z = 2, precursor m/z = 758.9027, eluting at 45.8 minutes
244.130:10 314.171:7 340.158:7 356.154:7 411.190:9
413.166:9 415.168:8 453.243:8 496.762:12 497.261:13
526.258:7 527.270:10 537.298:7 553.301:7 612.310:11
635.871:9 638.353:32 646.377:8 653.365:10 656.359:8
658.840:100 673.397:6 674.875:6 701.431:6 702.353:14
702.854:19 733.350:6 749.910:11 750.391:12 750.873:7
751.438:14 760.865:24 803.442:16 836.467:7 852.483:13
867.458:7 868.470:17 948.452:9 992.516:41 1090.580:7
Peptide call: ISPEGMVNVQLMAK, probability 90%
Modifications: none
Theoretical neutral mass: 1515.7789 Da
Mass error: +7.9 ppm
Explained intensity: 32%
Cleavages seen: 4 of 13
Interpreted peaks:
  803.442 y7
  1090.580 y10
  658.840 y12^2
  702.353 y13^2
  750.391 precursor-17^2
  415.168 int. PEGM
  702.854 y13^2 iso1

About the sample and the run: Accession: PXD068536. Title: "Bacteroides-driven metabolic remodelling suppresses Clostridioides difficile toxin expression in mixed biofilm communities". Organism: Phocaeicola dorei CL02T00C15. Biofilms in SAB+ medium under anaerobic conditions; tryptic digestion; label-free nanoLC (C18 PepSep) coupled to timsTOF Pro in DDA-PASEF mode. Recorded for this sample: strain: CL02T00C15; medium: SAB+ broth. Digest: trypsin. The spectra were recorded on timsTOF Pro.